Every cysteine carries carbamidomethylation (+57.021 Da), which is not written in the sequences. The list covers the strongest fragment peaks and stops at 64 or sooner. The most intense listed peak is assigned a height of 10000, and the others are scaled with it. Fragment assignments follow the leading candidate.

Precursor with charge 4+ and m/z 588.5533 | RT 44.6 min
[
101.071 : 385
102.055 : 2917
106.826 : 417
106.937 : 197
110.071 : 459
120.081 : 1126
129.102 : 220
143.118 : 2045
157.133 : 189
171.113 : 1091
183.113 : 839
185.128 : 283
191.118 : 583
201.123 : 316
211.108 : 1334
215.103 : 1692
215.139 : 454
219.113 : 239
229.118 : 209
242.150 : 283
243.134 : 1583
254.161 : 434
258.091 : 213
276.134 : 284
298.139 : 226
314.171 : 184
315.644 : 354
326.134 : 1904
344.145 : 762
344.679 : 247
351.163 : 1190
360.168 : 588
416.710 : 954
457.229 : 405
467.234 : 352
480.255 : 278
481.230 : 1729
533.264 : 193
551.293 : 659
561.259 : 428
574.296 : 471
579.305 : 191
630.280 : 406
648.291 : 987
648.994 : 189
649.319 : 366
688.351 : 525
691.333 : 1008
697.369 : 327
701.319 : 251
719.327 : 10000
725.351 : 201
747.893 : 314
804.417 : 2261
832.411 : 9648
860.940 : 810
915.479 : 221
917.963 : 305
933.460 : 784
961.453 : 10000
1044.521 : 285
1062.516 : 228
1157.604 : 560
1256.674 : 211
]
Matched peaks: Imm-Q = 101.071 | Imm-E = 102.055 | Imm-H = 110.071 | Imm-F = 120.081 | a2 = 143.118 | b2 = 171.113 | b3 = 242.150 | y6^2 = 344.679 | y4 = 480.255 | y5 = 551.293 | y15^3 = 574.296 | y10^2 = 579.305 | y6 = 688.351 | y12^2 = 697.369 | y13^2 = 747.893 | y15^2 = 860.940 | y8 = 915.479 | y16^2 = 917.963 | y9 = 1044.521 | y10 = 1157.604 | y11 = 1256.674
Sequence: AVAFQNPQ(deam)THVIENLHAAAYR
Certainty: 0.85
Other possibilities: AVAFQN(deam)PQTHVIENLHAAAYR, 0.10
The peaks do not settle the modification site.
Modified residues: deamidation on Q8; Mass error: +1.0 ppm; Bonds covered: 13 of 20; Protein match: Cytochrome b-c1 complex subunit 2, mitochondrial (UQCRC2, P22695); Protein positions: 163-183; Species: Homo sapiens

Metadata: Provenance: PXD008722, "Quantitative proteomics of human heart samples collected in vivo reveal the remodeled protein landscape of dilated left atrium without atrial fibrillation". The sample analysed here came from Homo sapiens. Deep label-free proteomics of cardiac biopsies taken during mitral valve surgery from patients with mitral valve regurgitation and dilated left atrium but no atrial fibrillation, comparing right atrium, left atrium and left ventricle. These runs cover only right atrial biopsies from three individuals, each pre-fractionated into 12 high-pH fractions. The sample: material: right atrium biopsy; clinical group: mitral valve regurgitation; fraction: 1. Cleaved with trypsin. Mass spectrometer: Q Exactive. Fragmentation method: HCD.